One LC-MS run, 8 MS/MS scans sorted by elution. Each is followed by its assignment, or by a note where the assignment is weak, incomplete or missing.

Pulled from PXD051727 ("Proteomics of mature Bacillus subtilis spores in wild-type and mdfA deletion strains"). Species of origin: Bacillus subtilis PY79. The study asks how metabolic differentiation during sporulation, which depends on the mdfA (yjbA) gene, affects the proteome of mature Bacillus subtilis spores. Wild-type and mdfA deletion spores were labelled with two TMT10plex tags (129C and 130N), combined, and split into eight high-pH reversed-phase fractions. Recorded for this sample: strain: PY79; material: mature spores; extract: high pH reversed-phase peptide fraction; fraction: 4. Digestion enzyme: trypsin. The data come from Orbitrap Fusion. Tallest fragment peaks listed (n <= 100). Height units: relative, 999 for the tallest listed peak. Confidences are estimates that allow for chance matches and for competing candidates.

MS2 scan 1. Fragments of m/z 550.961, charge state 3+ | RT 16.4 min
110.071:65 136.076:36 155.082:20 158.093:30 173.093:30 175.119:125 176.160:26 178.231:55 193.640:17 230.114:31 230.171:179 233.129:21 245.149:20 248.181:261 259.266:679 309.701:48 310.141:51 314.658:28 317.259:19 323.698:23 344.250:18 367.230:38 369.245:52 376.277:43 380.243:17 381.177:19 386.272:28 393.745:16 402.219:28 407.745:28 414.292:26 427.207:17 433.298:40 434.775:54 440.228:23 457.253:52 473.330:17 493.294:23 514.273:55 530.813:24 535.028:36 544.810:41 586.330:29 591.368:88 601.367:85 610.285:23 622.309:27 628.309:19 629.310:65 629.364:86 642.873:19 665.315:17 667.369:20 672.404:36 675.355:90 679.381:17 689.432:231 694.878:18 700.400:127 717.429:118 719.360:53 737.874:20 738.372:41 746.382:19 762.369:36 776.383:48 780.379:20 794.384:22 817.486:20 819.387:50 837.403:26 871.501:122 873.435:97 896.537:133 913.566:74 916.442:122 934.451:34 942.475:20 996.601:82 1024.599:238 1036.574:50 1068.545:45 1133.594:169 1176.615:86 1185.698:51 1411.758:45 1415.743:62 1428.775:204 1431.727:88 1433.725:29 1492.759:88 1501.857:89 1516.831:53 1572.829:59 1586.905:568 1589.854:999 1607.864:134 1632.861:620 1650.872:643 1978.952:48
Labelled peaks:
175.119 y1
457.253 y4
514.273 y5
780.379 y7
837.403 y8
934.451 y9
386.272 b1
193.640 b1^2
323.698 b3^2
717.429 b4
407.745 b5^2
871.501 b6
158.093 y1-17
440.228 y4-17
629.364 b3-17
700.400 b4-17
1176.615 b9-18
689.432 a4
1650.872 prec
110.071 imm(H)
136.076 imm(Y)
230.171 intact tag
Proposed peptides:
#1 [TMT6plex]-RPYAPGQ[Deamidated]HGPGQR	probable

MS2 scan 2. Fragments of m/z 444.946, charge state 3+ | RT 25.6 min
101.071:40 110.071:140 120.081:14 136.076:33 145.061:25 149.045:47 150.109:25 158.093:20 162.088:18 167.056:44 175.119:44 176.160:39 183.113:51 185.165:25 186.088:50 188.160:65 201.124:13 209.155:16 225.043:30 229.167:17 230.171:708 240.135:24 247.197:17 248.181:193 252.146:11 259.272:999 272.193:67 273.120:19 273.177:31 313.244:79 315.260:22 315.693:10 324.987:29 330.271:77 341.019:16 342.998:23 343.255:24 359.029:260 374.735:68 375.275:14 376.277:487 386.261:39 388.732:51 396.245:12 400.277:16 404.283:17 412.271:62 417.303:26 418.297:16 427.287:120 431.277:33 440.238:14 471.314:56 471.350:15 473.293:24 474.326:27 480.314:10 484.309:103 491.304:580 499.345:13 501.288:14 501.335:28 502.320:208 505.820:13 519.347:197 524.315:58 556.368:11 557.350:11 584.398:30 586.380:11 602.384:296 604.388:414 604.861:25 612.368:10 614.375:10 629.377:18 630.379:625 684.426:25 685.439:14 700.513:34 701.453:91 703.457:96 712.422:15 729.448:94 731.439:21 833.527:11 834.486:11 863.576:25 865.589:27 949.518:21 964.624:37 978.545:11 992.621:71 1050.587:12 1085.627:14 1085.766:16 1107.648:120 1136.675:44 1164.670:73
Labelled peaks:
376.277 y1
491.304 y2
604.388 y3
703.457 y4
502.320 b3
630.379 b4
315.693 b4^2
729.448 b5
473.293 y2-18
586.380 y3-18
427.287 b2-18
484.309 b3-18
612.368 b4-18
712.422 b5-17
330.271 a1
417.303 a2
474.326 a3
602.384 a4
701.453 a5
273.120 SGQ internal
101.071 imm(Q)
230.171 intact tag
Proposed peptides:
#1 K[TMT6plex]SGQVLDK[TMT6plex]	likely
#2 [TMT6plex]-KSGQVLDK[TMT6plex]	unlikely
The doubt is over which residue is modified.

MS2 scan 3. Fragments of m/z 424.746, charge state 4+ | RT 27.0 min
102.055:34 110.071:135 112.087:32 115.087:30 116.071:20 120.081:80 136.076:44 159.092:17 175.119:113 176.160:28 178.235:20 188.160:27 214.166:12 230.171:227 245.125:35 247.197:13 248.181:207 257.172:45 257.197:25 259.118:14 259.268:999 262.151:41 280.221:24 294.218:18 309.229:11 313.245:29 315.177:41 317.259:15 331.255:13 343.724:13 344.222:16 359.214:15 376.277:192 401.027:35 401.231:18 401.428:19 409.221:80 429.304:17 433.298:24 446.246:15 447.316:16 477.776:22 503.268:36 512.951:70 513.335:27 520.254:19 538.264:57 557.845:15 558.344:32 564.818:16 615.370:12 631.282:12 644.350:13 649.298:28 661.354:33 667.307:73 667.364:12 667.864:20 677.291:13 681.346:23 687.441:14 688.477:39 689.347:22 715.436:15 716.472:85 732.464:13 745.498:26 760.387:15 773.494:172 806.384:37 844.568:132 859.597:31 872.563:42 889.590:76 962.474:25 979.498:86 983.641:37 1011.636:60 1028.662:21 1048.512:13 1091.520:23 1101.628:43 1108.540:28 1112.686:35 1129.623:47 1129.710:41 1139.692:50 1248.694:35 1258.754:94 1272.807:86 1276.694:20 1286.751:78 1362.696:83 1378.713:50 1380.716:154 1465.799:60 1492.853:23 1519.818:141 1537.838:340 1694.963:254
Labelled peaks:
175.119 y1
262.151 y2
409.221 y3
538.264 y4
667.307 y5
979.498 y8
1108.540 y9
294.218 b1^2
716.472 b2
773.494 b3
872.563 b4
1028.662 b5
1286.751 b7
245.125 y2-17
520.254 y4-18
649.298 y5-18
806.384 y6-17
962.474 y8-17
1091.520 y9-17
1011.636 b5-17
1139.692 b6-18
688.477 a2
745.498 a3
844.568 a4
1258.754 a7
1694.963 prec
102.055 imm(E)
112.087 imm(R-17)
120.081 imm(F)
230.171 intact tag
Proposed peptides:
#1 [TMT6plex]-K[TMT6plex]EGVREEFSR at M+1	confident

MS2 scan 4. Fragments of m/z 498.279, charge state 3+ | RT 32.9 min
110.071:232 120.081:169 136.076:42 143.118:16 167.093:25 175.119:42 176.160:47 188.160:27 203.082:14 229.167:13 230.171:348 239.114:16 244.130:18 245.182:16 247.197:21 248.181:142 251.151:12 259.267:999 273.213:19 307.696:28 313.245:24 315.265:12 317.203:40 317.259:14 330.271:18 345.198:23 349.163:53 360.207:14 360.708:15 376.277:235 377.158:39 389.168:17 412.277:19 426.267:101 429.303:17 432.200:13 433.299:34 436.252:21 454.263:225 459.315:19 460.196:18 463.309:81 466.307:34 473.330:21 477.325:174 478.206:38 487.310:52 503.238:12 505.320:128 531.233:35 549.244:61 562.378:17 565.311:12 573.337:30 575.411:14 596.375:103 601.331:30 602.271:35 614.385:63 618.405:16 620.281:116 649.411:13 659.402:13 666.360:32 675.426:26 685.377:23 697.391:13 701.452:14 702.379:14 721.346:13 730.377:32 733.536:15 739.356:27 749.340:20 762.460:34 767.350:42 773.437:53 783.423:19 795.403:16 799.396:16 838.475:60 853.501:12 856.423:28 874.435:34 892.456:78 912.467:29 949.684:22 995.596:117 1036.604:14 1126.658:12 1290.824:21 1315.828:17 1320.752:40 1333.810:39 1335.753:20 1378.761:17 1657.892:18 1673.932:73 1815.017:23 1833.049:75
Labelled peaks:
376.277 y1
505.320 y2
618.405 y3
675.426 y4
762.460 y5
317.203 b1
454.263 b2
601.331 b3
730.377 b4
874.435 b6
487.310 y2-18
436.252 b2-18
799.396 b5-18
856.423 b6-18
426.267 a2
573.337 a3
702.379 a4
110.071 imm(H)
120.081 imm(F)
230.171 intact tag
Proposed peptides:
#1 [TMT6plex]-SHFESGIEK[TMT6plex] at M+1	confident

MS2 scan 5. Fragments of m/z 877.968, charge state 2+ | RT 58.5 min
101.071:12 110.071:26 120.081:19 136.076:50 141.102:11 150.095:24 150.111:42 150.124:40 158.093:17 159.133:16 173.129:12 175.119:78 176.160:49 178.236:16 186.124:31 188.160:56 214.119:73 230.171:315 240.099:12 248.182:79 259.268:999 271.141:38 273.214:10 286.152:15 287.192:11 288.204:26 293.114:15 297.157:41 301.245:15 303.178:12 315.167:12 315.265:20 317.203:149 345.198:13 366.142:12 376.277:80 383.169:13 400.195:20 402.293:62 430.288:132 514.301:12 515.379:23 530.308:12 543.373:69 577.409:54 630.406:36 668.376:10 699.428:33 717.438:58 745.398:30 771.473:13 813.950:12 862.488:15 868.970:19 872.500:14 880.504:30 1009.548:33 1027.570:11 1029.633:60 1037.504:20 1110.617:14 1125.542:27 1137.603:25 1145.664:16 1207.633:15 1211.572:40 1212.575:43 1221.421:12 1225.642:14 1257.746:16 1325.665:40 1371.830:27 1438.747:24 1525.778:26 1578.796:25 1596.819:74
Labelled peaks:
175.119 y1
303.178 y2
530.308 y4
745.398 y6
1037.504 y8
1211.572 y10
317.203 b1
430.288 b2
543.373 b3
630.406 b4
717.438 b5
880.504 b6
1009.548 b7
1137.603 b8
158.093 y1-17
286.152 y2-17
400.195 y3-17
699.428 b5-18
862.488 b6-18
402.293 a2
515.379 a3
297.157 SLN-18 internal
315.167 SLN internal
101.071 imm(Q)
136.076 imm(Y)
230.171 intact tag
1212.575 y10 iso1
Proposed peptides:
#1 [TMT6plex]-SLISSYEQSLNQR at M+1	confident

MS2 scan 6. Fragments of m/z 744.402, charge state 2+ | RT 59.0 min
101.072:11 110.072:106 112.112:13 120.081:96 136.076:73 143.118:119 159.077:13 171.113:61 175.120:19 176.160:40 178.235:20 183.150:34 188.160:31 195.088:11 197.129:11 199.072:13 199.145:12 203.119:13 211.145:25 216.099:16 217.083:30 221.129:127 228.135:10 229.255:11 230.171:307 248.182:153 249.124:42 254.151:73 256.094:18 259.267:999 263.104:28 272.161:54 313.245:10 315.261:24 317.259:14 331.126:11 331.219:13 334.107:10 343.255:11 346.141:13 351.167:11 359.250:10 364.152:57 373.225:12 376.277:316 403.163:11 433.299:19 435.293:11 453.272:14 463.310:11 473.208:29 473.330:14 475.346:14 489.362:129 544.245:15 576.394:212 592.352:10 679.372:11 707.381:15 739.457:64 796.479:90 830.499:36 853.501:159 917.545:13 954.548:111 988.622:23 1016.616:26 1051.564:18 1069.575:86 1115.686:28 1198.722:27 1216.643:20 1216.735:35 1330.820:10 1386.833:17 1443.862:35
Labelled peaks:
376.277 y1
489.362 y2
576.394 y3
739.457 y4
796.479 y5
853.501 y6
954.548 y7
1069.575 y8
1216.643 y9
171.113 b2
272.161 b3
359.250 y1-17
1051.564 y8-18
707.381 y11-17^2
254.151 b3-18
143.118 a2
216.099 TGG internal
331.126 DTGG internal
346.141 TFD-18 internal
364.152 TFD internal
120.081 imm(F)
136.076 imm(Y)
230.171 intact tag
Proposed peptides:
#1 GITFDTGGYSIK[TMT6plex]	confident

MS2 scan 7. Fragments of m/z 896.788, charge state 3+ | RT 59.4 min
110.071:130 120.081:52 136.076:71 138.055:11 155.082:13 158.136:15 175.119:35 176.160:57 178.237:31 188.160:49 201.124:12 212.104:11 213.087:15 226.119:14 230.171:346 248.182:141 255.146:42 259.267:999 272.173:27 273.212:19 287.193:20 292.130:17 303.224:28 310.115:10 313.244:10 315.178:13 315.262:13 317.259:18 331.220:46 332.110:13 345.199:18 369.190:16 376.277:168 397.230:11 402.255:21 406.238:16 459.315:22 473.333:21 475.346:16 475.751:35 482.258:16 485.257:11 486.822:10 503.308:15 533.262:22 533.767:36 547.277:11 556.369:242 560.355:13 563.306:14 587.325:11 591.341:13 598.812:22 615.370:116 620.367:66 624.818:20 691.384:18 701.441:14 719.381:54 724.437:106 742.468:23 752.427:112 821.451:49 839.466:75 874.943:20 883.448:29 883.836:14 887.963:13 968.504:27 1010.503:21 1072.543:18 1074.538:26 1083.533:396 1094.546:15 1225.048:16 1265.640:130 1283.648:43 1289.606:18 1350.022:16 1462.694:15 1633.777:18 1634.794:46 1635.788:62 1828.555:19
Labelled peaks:
376.277 y1
620.367 y3
287.193 b1
615.370 b5
752.427 b6
839.466 b7
968.504 b8
1083.533 b9
598.812 b10^2
1283.648 b11
459.315 y2-64
556.369 y3-64
742.468 y5-64
821.451 b7-18
475.751 b8-18^2
533.262 b9-18^2
1265.640 b11-18
473.333 a3
724.437 a6
332.110 SED internal
110.071 imm(H)
136.076 imm(Y)
230.171 intact tag
533.767 b9-18^2 iso1
Proposed peptides:
#1 [TMT6plex]-GLTGGHSEDLSYYGDVSVPM[Oxidation]K[TMT6plex] at M+2	confident

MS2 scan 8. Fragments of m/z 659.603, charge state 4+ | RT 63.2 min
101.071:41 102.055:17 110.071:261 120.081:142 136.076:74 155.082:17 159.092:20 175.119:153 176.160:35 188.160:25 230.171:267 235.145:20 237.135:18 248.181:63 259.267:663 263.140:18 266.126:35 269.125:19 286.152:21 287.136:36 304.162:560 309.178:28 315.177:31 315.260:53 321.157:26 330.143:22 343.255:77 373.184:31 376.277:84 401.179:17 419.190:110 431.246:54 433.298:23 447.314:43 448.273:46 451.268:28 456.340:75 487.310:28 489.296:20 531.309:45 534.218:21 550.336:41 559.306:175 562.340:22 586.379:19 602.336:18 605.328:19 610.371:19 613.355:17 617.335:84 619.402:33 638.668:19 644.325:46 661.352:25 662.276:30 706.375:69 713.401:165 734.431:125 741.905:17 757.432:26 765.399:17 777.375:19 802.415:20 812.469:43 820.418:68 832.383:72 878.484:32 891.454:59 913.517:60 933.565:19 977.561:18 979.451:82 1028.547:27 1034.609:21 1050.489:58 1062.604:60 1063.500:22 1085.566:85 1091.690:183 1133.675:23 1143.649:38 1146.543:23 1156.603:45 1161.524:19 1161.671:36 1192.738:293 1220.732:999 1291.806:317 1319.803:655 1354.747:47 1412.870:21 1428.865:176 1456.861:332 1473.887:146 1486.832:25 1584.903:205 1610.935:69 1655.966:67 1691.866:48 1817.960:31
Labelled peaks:
175.119 y1
304.162 y2
419.190 y3
534.218 y4
662.276 y5
832.383 y7
979.451 y8
1050.489 y9
343.255 b1
456.340 b2
619.402 b3
734.431 b4
1091.690 b5
1220.732 b6
1319.803 b7
1456.861 b8
1655.966 b10
286.152 y2-18
287.136 y2-17
401.179 y3-18
1161.524 y10-17
315.260 a1
1192.738 a6
1291.806 a7
1428.865 a8
237.135 VH internal
266.126 HQ internal
487.310 K[TMT6plex]E internal
586.379 K[TMT6plex]EV internal
602.336 DK[TMT6plex]E internal
765.399 YDK[TMT6plex]E internal
101.071 imm(Q)
102.055 imm(E)
110.071 imm(H)
120.081 imm(F)
136.076 imm(Y)
230.171 intact tag
Proposed peptides:
#1 [TMT6plex]-ILYDK[TMT6plex]EVHQAFGLQDN[Deamidated]ER at M+1	probable